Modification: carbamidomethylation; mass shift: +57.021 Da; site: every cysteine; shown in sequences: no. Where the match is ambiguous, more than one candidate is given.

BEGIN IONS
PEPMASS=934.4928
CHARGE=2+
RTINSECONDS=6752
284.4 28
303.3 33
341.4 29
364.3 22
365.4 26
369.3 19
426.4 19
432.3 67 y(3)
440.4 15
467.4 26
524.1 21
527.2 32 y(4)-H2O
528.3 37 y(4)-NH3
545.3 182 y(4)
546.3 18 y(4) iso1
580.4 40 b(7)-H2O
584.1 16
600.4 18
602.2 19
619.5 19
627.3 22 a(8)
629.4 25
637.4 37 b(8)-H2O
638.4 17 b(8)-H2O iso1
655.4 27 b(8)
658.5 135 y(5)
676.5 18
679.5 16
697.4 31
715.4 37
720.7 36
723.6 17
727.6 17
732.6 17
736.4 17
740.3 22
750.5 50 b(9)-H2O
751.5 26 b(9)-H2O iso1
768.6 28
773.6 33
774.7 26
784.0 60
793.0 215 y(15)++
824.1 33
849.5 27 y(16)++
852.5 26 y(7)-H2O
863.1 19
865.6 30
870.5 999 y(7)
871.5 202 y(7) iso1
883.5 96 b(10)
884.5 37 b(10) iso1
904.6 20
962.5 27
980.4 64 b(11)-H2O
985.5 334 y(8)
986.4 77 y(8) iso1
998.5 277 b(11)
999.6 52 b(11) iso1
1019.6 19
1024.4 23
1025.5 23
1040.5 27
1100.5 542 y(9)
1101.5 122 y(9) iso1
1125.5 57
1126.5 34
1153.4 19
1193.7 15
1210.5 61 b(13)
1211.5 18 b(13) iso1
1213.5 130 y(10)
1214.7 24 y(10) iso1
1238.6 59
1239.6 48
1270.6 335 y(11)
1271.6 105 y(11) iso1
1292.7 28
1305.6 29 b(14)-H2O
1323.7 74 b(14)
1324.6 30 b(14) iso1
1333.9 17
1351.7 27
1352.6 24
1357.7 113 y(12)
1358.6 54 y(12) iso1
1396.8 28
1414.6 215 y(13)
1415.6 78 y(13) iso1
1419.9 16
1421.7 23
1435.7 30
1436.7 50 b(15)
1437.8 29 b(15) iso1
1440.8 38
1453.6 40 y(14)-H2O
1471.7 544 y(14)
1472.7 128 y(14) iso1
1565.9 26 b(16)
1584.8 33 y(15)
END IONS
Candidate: IGIIGGSGLDDPDILEQR, probability 99%
Elemental formula: C80H134N22O29; Precursor mass error: +1.3 ppm; Explained intensity: 81%; Backbone bonds with an ion: 14 of 17; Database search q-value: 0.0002; Protein: S-methyl-5'-thioadenosine phosphorylase (Mtap, Q9V813); Taxon: Drosophila melanogaster; Measured neutral mass: 1866.971 Da; Residues whose order the peaks leave open: I1-G2, P12-D13, Q17-R18

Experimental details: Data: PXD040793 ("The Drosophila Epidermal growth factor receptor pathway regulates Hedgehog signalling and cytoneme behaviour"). The sample analysed here came from Drosophila melanogaster. Conditions of this sample: material: whole larvae; genotype: act-Gal4, Gal80ts > UAS-Ihog-RFP; treatment: RFP-Trap pull-down of Ihog-RFP; time: 18 h transgene expression; extract: RFP-Trap immunoprecipitate. The proteins underwent trypsin digestion. Spectra were recorded on LTQ Orbitrap Velos using CID fragmentation. Fragments were measured at unit resolution, so match them within 0.5 m/z.